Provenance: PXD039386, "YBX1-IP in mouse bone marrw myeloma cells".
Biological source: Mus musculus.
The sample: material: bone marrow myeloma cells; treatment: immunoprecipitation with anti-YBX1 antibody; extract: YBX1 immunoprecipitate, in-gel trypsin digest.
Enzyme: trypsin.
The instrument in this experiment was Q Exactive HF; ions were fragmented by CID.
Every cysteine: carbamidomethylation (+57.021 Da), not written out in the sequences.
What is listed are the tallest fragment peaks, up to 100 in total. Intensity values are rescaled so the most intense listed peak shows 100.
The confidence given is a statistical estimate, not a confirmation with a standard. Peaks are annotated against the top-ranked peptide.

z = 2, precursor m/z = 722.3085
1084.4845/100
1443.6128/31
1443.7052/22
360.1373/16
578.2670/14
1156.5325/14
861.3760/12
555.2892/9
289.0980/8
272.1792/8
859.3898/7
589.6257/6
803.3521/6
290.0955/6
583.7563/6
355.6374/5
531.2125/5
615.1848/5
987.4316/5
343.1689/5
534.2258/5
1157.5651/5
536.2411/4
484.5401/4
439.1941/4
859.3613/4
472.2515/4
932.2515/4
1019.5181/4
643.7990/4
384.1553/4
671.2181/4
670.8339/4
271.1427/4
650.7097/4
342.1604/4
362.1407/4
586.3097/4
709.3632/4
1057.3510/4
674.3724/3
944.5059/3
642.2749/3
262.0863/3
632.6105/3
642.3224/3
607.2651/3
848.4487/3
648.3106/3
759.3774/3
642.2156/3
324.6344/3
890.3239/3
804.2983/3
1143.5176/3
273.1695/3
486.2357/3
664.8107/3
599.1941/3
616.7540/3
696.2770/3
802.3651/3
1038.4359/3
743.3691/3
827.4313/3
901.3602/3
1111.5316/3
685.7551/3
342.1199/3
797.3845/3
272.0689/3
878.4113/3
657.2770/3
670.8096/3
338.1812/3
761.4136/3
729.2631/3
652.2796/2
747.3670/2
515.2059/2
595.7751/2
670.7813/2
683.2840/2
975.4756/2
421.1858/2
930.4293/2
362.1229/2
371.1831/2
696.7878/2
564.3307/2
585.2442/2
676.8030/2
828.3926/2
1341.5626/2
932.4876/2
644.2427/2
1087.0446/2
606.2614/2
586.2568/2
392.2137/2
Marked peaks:
mz,ion
272.0689,b2-NH3
289.0980,b2
342.1199,b3-H2O
360.1373,b3
421.1858,y8-H2O++
534.2258,y11-NH3++
555.2892,y5
578.2670,y12++
585.2442,b6
642.2749,b7
642.3224,y6
802.3651,y7
859.3613,y8
987.4316,y10
1084.4845,y11
1443.6128,prec
Match: (carb)-NMAPGAGCSPGEPR 85%; other 15%
Modified residues: carbamylation on the N-terminus; Formula: C56H90N20O21S2; Monoisotopic mass: 1442.6031 Da; Precursor mass error: -0.4 ppm; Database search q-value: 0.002; Taxon: Mus musculus; Observed mass: 1442.602 Da